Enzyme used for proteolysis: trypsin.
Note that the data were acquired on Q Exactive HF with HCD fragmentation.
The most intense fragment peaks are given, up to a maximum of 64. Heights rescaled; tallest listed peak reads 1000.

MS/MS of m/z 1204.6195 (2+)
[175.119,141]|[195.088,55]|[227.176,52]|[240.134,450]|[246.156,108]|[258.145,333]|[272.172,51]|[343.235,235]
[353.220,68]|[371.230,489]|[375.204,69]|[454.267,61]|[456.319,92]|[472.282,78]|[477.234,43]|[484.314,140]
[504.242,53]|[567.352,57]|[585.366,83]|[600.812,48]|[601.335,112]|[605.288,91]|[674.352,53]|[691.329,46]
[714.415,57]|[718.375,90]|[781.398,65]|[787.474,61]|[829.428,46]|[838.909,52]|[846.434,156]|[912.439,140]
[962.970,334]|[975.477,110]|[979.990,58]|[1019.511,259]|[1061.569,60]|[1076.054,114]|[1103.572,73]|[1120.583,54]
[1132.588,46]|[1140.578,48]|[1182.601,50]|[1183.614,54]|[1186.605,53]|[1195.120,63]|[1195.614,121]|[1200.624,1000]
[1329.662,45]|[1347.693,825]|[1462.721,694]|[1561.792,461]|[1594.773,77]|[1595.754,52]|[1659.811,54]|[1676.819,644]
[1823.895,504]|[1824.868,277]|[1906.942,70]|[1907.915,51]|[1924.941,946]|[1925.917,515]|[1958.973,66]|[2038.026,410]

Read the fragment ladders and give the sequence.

The precursor at m/z 1204.6195, charge 2+, has a neutral mass of 2407.224 Da.

From the C-terminus, the y series, with water plus one proton (19.018) as its origin:
y1 175.119: +156.101 = R
y2 246.156: +71.037 = A
y3 375.204: +129.048 = E
y4 504.242: +129.038 = E
y5 605.288: +101.046 = T
y6 718.375: +113.087 = L/I
y7 846.434: +128.059 = Q
y8 975.477: +129.043 = E
y9 1103.572: +128.095 = K
y10 1200.624: +97.052 = P
y11 1347.693: +147.069 = F
y12 1462.721: +115.028 = D
y13 1561.792: +99.071 = V
y14 1676.819: +115.027 = D
y15 1823.895: +147.076 = F
y16 1924.941: +101.046 = T
y17 2038.026: +113.085 = L/I
Delta (MH+ - last y): 370.21 = an unassigned stretch

b series read N-terminus first; origin at a proton (1.007):
b 258.145: +257.138 = possibly E + K, or R + T
b 371.230: +113.085 = L/I
b 484.314: +113.084 = L/I
b 585.366: +101.052 = T

Reading, N- to C-terminus: <gap 257.138>LLTFDVDFPKEQLTEEAR (unresolved stretches are given as masses). Each L may be isoleucine.

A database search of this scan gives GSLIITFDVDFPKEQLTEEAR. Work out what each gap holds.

Gap 257.138 -> GSL (257.138)
Whole peptide: calculated 2407.227 Da, measured 2407.224.

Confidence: confident, 99%
Fragment assignments:
1200.624 y10
1924.941 y16
1347.693 y11
1462.721 y12
1676.819 y14
1823.895 y15
371.230 b4
1561.792 y13
240.134 b3-H2O
2038.026 y17
962.970 y16(2+)
258.145 b3
1019.511 y17(2+)
343.235 a4
846.434 y7
175.119 y1
912.439 y15(2+)
484.314 b5
1195.614 precursor-H2O(2+)
1076.054 y18(2+)
975.477 y8
246.156 y2
456.319 a5
605.288 y5
718.375 y6
585.366 b6
1103.572 y9
1906.942 y16-H2O
375.204 y3
353.220 b4-H2O
781.398 y13(2+)
567.352 b6-H2O
714.415 b7-H2O
674.352 y11(2+)
504.242 y4
227.176 internal LI
838.909 y14(2+)
1907.915 y16-NH3
600.812 y10(2+)
1132.588 y19(2+)
477.234 internal ITFD